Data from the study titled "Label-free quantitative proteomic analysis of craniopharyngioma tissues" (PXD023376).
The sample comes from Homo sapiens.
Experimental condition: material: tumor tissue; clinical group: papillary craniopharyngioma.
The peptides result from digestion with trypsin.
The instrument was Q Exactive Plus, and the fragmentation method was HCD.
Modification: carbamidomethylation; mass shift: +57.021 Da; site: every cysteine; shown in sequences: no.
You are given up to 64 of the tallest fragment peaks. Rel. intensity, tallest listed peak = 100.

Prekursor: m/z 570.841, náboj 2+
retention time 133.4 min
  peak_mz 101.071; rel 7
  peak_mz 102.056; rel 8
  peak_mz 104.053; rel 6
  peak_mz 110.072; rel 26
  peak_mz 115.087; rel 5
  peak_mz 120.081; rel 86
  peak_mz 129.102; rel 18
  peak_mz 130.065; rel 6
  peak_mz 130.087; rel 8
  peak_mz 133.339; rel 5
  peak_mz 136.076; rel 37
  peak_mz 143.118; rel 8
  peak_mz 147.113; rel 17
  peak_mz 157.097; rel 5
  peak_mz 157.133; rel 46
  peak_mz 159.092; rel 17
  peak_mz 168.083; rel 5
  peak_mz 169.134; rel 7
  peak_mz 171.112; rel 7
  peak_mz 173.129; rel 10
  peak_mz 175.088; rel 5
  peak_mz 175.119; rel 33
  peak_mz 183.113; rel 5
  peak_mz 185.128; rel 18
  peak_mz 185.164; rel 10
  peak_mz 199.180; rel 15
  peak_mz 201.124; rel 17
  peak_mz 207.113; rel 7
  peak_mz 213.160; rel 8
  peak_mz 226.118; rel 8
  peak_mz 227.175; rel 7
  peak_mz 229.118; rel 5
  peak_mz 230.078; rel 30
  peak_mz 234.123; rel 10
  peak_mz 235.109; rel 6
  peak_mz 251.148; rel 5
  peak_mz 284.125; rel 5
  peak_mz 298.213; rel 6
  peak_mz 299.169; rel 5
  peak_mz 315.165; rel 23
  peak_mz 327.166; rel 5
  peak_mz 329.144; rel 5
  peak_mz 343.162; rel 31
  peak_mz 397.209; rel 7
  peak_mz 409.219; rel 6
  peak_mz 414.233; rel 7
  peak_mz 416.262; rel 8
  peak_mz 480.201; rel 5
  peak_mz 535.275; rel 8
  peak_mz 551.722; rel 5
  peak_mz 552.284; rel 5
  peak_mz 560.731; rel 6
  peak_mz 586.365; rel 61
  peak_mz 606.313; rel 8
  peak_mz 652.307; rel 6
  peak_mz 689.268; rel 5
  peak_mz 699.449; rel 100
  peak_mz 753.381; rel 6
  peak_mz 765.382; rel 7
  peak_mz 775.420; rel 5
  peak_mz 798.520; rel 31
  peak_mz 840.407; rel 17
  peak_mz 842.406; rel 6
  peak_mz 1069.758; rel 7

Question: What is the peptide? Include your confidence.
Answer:
1) GGDLVLGLGALR, probability 99%

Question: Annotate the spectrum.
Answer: 175.119: y1, 230.078: b3, 299.169: internal GLGA, 315.165: a4, 343.162: b4, 416.262: y4, 586.365: y6, 699.449: y7, 798.520: y8

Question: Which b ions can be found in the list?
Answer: b3 and b4.